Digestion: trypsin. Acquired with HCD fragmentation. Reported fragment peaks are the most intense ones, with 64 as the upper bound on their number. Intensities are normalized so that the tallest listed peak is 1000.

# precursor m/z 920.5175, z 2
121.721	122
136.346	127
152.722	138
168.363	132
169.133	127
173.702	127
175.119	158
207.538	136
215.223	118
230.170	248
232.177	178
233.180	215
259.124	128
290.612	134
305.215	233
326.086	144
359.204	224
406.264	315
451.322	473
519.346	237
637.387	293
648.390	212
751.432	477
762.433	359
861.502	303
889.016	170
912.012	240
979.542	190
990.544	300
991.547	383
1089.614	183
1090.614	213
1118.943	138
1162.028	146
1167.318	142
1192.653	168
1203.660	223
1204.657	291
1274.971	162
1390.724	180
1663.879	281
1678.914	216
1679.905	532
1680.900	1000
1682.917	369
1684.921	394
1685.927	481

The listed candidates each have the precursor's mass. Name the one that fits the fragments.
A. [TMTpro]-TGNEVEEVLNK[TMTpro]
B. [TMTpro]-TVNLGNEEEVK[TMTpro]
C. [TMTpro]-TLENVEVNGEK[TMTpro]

C = [TMTpro]-TLENVEVNGEK[TMTpro]. Match counts for b and y ions: 2 for A, 2 for B and 13 for C.

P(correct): 0.99
Peak assignments:
  751.432 y(4)
  451.322 y(1)
  762.433 b(4)
  406.264 b(1)
  861.502 b(5)
  990.544 b(6)
  637.387 y(3)
  1204.657 b(8) 13C
  912.012 prec-NH3++
  519.346 b(2)
  305.215 intact tag
  1203.660 b(8)
  1090.614 b(7) 13C
  648.390 b(3)
  979.542 y(6)
  1089.614 b(7)
  1192.653 y(8)